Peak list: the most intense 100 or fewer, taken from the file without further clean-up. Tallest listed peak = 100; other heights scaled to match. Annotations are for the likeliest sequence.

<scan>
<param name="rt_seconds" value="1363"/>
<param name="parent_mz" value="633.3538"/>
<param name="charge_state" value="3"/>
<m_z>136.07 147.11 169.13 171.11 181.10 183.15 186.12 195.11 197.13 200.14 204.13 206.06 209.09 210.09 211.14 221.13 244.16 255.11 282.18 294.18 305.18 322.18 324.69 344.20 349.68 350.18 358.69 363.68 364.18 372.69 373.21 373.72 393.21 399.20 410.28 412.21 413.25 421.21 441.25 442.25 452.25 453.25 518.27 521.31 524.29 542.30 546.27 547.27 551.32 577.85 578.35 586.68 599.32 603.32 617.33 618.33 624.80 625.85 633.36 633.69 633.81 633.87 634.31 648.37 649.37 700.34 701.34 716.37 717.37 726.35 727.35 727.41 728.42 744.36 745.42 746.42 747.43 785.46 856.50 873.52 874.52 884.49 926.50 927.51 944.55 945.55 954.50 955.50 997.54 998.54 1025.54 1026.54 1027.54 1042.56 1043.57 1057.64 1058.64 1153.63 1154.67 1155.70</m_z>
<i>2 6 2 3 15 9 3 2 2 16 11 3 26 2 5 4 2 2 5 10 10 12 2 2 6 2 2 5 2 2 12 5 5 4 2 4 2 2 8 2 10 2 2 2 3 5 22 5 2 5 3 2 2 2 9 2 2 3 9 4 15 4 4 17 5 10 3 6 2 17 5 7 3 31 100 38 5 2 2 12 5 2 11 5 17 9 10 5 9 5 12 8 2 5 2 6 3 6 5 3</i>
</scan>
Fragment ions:
y1 147.11
y2 204.13
y3 305.18
y4 452.25
y5 551.32
y6 648.37
y6^2+ 324.69
y7 745.42
y7^2+ 373.21
y8 873.52
y9 944.55
y10 1057.64
y11^2+ 577.85
b3 399.20
b4 546.27
b6 744.36
b6^2+ 372.69
b7^2+ 421.21
b8 954.50
b9 1025.54
b10 1153.63
b11^2+ 625.85
y2-H2O 186.12
y7-H2O 727.41
b6-H2O 726.35
b6-H2O^2+ 363.68
b7-H2O^2+ 412.21
b11-NH3^2+ 617.33
a4 518.27
a6 716.37
a8 926.50
a9 997.54
internal-PV-CO 169.13
internal-PI-CO 183.15
internal-PP 195.11
internal-PV 197.13
internal-AK 200.14
internal-PI 211.14
internal-PIA 282.18
internal-PPV 294.18
internal-PVF 344.20
internal-PIAK 410.28
internal-PPVF 441.25
internal-PPVFT 542.30
internal-PPVFTG 599.32
b6-H2O^2+ isotope 364.18
y7^2+ isotope 373.72
internal-PPVF isotope 442.25
y4 isotope 453.25
b4 isotope 547.27
y11^2+ isotope 578.35
y6 isotope 649.37
a6 isotope 717.37
b6-H2O isotope 727.35
y7-H2O isotope 728.42
y7 isotope 746.42
y7 2nd isotope 747.43
y8 isotope 874.52
a8 isotope 927.51
y9 isotope 945.55
b8 isotope 955.50
a9 isotope 998.54
b9 isotope 1026.54
b9 2nd isotope 1027.54
y10 isotope 1058.64
Candidates, best first: {"[Delta:H(2)C(2)]-DRTFPTPIAKPPVFTGK": 0.75}
Measured neutral mass: 1897.040 Da

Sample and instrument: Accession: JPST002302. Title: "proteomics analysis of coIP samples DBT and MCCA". Sample: Mus musculus. Conditions of this sample: genotype: wild type; treatment: anti-DBT antibody pull-down. Proteins were cut into peptides with trypsin. Acquisition details: instrument Q Exactive, fragmentation HCD.